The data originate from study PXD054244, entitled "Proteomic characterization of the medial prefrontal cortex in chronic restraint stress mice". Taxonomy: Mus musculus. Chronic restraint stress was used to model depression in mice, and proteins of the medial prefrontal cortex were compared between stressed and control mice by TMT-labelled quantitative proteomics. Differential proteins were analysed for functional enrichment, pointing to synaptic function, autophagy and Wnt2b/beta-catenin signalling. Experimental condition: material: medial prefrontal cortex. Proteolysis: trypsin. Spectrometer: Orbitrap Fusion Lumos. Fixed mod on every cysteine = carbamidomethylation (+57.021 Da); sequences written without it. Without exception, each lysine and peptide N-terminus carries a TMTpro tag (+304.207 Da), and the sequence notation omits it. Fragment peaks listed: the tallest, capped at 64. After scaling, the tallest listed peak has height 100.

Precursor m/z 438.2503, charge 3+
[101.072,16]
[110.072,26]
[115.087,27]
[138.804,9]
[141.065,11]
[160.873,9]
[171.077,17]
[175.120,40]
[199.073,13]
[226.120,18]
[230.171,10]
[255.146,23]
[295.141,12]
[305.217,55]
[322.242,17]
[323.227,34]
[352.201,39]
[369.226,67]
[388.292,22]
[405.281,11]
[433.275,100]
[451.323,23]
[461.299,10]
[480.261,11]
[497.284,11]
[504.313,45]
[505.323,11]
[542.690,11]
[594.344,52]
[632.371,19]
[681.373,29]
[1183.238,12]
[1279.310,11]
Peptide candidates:
  QAQSPQPPR [0.99]
Modifications: only the fixed ones
Calculated mass: 1311.7220 Da
Error: +5.4 ppm
Matched intensity: 65%
Backbone bonds with an ion: 7 of 8
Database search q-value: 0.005
Organism: Mus musculus
Stretches of unproven order: none
Matched peaks:
175.120: y1
369.226: y3
497.284: y4
594.344: y5
681.373: y6
433.275: b1
504.313: b2
632.371: b3
255.146: y2-NH3
352.201: y3-NH3
480.261: y4-NH3
405.281: a1
226.120: int PQ
101.072: Q immonium
305.217: cleaved tag